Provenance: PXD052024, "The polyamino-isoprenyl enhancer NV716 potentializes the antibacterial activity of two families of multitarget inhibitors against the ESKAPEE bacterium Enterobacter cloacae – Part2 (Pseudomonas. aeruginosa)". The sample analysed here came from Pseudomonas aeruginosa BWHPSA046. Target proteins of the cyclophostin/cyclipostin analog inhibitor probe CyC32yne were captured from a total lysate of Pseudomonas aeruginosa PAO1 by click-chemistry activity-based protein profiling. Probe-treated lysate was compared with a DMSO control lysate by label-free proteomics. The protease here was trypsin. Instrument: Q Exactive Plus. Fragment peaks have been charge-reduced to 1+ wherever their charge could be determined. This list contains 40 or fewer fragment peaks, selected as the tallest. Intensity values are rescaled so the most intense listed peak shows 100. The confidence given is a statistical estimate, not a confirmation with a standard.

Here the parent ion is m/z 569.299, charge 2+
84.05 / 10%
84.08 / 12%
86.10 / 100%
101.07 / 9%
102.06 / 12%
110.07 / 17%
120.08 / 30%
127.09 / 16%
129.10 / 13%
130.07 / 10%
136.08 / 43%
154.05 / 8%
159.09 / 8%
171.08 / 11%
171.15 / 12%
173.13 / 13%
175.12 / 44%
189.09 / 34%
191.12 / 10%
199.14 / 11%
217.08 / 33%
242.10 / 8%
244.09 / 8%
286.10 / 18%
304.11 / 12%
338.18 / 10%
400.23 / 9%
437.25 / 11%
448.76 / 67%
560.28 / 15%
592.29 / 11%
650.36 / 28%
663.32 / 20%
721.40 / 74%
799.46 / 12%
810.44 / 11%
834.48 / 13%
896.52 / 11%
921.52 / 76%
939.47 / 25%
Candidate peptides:
1. SESLANVVYR, 0.99
Modifications: none; Explained intensity: 60%; Bonds covered: 7 of 9; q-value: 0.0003
Labelled peaks:
84.05 / 10% "Imm-E-H2O"
84.08 / 12% "unknown"
86.10 / 100% "Imm-L/I"
101.07 / 9% "unknown"
102.06 / 12% "Imm-E"
110.07 / 17% "unknown"
120.08 / 30% "unknown"
127.09 / 16% "unknown"
129.10 / 13% "unknown"
130.07 / 10% "unknown"
136.08 / 43% "Imm-Y"
154.05 / 8% "unknown"
159.09 / 8% "unknown"
171.08 / 11% "unknown"
171.15 / 12% "int(VV-CO)"
173.13 / 13% "unknown"
175.12 / 44% "y1"
189.09 / 34% "a2"
191.12 / 10% "unknown"
199.14 / 11% "int(VV)"
217.08 / 33% "b2"
242.10 / 8% "unknown"
244.09 / 8% "unknown"
286.10 / 18% "b3-H2O"
304.11 / 12% "b3"
338.18 / 10% "y2"
400.23 / 9% "unknown"
437.25 / 11% "y3"
448.76 / 67% "unknown"
560.28 / 15% "unknown"
592.29 / 11% "unknown"
650.36 / 28% "y5"
663.32 / 20% "unknown"
721.40 / 74% "y6"
799.46 / 12% "unknown"
810.44 / 11% "unknown"
834.48 / 13% "y7"
896.52 / 11% "unknown"
921.52 / 76% "y8"
939.47 / 25% "unknown"